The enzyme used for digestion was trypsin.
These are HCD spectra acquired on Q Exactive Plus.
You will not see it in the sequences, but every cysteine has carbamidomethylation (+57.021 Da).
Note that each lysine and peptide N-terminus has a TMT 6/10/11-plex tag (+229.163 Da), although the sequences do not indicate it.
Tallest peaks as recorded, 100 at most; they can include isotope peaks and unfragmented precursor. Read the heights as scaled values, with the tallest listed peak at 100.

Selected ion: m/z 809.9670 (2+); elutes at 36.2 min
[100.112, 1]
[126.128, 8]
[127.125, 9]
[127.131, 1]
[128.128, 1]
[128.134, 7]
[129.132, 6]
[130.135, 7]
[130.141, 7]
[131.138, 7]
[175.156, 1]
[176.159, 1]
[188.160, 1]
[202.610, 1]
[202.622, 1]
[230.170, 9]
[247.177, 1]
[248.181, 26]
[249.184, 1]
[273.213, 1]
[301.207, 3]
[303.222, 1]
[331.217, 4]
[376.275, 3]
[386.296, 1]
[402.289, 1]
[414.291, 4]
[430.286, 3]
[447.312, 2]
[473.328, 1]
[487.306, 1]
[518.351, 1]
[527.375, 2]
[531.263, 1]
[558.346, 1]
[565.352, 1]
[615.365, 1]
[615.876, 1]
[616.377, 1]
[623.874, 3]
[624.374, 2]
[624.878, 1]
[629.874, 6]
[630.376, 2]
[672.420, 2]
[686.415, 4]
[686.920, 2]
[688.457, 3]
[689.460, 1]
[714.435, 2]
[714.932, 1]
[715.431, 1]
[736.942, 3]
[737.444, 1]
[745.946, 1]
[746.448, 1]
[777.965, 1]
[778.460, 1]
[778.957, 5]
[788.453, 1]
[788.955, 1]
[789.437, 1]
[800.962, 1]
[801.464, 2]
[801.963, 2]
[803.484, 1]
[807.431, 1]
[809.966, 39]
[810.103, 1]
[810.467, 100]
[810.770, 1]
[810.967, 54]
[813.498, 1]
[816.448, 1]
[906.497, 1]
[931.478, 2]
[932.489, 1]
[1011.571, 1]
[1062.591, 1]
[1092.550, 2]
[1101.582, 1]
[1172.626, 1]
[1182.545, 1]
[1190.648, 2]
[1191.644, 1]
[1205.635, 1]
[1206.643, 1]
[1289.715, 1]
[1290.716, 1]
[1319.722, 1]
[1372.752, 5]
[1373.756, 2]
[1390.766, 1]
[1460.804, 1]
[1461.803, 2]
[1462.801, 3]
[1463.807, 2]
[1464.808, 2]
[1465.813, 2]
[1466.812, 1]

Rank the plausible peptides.
AIICEDGLAAK
Match confidence: confident

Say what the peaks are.
126.13 (reporter) | 127.13 (reporter) | 127.13 (reporter) | 128.13 (reporter) | 128.13 (reporter) | 129.13 (reporter) | 130.14 (reporter) | 130.14 (reporter) | 131.14 (reporter) | 230.17 (tag ion) | 273.21 (a1) | 301.21 (b1) | 376.28 (y1) | 386.30 (a2) | 414.29 (b2) | 430.29 (y2-NH3) | 447.31 (y2) | 518.35 (y3) | 527.38 (b3) | 688.46 (y5) | 689.46 (y5 M+1) | 788.45 (a5) | 800.96 (parent-H2O++) | 801.46 (parent-NH3++) | 801.96 (parent-NH3++ M+1) | 803.48 (y6) | 809.97 (parent++) | 816.45 (b5) | 931.48 (b6) | 932.49 (b6 M+1) | 1092.55 (y8) | 1101.58 (b8) | 1172.63 (b9) | 1205.64 (y9) | 1206.64 (y9 M+1)

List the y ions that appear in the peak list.
y1, y2, y3, y5, y6, y8 and y9.

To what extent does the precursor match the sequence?
The expected m/z is 809.9656, making the error +1.8 ppm.